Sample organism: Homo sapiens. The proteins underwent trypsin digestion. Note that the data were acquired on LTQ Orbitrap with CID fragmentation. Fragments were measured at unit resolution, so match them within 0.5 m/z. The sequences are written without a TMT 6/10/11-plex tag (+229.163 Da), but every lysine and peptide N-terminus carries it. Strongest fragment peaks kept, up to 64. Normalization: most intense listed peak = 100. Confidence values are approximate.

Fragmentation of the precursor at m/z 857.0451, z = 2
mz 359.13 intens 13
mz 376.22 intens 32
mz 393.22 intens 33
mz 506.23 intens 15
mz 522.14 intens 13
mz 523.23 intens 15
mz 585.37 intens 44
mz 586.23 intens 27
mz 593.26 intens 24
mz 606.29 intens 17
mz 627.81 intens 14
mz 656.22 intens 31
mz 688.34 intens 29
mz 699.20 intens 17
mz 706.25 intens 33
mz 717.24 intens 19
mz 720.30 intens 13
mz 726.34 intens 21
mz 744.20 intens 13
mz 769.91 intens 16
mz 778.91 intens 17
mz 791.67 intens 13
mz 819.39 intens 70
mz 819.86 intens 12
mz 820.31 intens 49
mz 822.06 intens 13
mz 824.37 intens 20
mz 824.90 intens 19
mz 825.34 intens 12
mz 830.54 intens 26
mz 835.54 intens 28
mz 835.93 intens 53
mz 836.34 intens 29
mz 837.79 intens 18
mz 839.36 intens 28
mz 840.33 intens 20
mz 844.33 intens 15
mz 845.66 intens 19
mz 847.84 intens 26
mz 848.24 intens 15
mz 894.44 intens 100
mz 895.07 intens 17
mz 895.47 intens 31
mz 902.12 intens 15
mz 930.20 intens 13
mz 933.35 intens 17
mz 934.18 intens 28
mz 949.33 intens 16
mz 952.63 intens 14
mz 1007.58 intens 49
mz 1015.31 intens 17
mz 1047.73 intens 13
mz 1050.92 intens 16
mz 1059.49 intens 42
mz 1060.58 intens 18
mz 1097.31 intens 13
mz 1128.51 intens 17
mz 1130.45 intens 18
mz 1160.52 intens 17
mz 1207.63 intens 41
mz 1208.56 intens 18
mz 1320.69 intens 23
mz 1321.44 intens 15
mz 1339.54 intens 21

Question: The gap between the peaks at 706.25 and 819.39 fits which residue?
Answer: Gap: 113.14 | Match: leucine or isoleucine (L/I) | Residue mass: 113.08

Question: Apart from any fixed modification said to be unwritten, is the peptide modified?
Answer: No modifications to list.

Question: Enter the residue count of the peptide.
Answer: 13 amino acid residues.

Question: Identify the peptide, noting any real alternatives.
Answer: YISLLPVIPVTLR
Match confidence: 99%

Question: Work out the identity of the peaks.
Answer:
393.22: b_1
506.23: b_2
585.37: y_5
593.26: b_3
688.34: b_4-H2O
706.25: b_4
819.39: b_5
847.84: precursor-H2O++
894.44: y_8
1007.58: y_9
1128.51: b_8
1207.63: y_11
1208.56: y_11 isotope
1320.69: y_12

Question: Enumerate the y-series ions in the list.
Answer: y5, y8, y9, y11 and y12.

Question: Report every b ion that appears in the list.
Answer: b1, b2, b3, b4, b5 and b8.

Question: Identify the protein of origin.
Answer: Sterol regulatory element-binding protein cleavage-activating protein (SCAP, Q12770), residues 648 to 660.

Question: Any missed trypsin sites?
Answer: It has none.